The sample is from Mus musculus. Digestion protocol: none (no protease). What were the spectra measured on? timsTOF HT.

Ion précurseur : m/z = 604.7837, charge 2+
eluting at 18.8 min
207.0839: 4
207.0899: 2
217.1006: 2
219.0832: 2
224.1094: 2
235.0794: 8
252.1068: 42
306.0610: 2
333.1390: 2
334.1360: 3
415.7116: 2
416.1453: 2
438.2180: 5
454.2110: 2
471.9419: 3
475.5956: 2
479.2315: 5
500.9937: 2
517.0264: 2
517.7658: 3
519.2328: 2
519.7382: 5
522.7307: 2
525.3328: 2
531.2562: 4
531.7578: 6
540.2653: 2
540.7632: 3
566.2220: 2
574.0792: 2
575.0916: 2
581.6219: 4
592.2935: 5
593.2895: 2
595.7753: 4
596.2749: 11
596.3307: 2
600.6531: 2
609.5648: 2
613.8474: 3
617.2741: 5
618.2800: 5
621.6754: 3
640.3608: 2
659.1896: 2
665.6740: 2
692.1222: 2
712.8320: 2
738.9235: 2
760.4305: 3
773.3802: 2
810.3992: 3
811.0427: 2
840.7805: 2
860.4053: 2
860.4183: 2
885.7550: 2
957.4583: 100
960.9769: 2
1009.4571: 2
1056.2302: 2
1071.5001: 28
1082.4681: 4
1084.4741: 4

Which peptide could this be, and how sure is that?
HNPSRPWWE - 99%

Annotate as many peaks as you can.
mz,ion
235.0794,b_2-NH3
252.1068,b_2
334.1360,y_2
438.2180,b_7++
479.2315,y_7++
531.2562,b_8++
592.2935,b_5
595.7753,p-H2O++
596.2749,p-NH3++
617.2741,y_4
773.3802,y_5
810.3992,internal-PSRPWW
860.4053,y_6
957.4583,y_7
1071.5001,y_8

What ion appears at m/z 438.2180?
The peak at m/z 438.2180 comes from b_7++, that is, the first 7 residues (HNPSRPW), charge 2+.

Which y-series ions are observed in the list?
y2, y4, y5, y6, y7 and y8.